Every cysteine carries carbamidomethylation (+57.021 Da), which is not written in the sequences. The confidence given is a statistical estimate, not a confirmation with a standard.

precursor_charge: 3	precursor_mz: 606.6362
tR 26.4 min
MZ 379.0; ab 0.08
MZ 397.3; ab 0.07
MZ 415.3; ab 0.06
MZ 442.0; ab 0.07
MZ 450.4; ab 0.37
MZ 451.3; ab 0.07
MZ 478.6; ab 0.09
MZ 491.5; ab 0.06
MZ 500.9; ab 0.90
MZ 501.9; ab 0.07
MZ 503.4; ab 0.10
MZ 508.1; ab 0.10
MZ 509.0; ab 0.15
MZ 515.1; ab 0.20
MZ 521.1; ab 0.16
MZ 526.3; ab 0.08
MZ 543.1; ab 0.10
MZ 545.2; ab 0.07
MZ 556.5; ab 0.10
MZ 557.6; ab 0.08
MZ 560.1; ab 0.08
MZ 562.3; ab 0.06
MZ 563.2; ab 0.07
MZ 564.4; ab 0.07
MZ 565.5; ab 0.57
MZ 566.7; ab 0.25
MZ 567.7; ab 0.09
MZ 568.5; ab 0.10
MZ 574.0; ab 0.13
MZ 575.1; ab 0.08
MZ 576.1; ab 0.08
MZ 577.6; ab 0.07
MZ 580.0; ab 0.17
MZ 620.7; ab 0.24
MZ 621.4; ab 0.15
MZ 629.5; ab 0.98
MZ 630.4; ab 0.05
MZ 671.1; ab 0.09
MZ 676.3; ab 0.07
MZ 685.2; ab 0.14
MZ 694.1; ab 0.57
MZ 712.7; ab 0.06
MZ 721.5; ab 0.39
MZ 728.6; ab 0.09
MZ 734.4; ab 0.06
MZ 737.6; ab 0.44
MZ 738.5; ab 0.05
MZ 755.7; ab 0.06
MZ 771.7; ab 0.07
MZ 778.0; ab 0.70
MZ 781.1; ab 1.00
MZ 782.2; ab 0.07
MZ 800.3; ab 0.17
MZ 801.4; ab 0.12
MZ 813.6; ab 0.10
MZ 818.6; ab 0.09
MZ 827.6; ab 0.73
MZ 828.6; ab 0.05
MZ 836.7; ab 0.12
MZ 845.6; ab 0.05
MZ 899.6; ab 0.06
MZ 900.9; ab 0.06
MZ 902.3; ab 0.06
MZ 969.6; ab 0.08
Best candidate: QESSEQETPTRGELVK
P(correct): 0.99
Monoisotopic mass: 1816.8803 Da
Error: +3.6 ppm
Backbone bonds with an ion: 10 of 15
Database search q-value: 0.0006
Observed mass: 1816.887 Da
Order not fixed by the main ion series: T10-R11, G12-K16
Assigned peaks:
  545.2 y(5)+
  899.6 y(8)+
  450.4 y(8)++
  500.9 y(9)++
  565.5 y(10)++
  629.5 y(11)++
  694.1 y(12)++
  737.6 y(13)++
  781.1 y(14)++
  521.1 y(14)+++
  845.6 y(15)++
  509.0 b(9)++
  556.5 y(10)-H2O++
  543.1 b(5)-H2O+
  800.3 b(7)-H2O+
  721.5 b(13)-H2O++
  778.0 b(14)-H2O++
  827.6 b(15)-H2O++
  836.7 b(15)++ or y(15)-H2O++

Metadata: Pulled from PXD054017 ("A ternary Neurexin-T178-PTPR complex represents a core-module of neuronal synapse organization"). Organisms in this study: Mus musculus and Rattus norvegicus. Experimental condition: material: brain membrane fraction; treatment: control IgG affinity purification; method: Orbitrap Elite, CID top10. The digesting enzyme was trypsin. How were the ions fragmented? By CID. Fragment masses are of low resolution, good to about 0.5 m/z.